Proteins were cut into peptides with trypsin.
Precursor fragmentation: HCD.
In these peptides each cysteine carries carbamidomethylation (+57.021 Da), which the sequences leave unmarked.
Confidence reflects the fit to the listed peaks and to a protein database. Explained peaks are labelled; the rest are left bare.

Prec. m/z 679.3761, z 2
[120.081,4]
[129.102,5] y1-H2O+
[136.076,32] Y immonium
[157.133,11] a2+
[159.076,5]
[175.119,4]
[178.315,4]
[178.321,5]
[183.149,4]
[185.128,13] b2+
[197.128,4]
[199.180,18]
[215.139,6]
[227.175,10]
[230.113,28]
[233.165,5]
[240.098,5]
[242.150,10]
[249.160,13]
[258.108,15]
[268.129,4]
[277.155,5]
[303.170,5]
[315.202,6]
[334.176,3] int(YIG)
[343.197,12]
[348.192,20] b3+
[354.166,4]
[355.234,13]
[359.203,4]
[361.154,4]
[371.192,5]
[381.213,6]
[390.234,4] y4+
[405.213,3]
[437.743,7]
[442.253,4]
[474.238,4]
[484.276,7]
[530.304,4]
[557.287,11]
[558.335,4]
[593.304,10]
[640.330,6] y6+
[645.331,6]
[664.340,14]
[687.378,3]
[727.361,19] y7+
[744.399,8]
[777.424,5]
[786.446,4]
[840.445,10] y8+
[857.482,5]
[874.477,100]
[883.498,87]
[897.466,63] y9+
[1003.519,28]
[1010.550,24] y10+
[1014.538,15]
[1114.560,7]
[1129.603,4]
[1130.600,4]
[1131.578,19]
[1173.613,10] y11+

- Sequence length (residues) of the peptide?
  Residues: 13.

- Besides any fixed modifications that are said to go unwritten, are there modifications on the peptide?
  Modifications to report: none.

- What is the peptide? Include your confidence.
  ALYIGISSYSGVK (confidence 0.90)

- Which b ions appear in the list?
  b2 and b3.

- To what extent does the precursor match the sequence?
  Referenced to the computed m/z of 679.3717, the error is +6.4 ppm.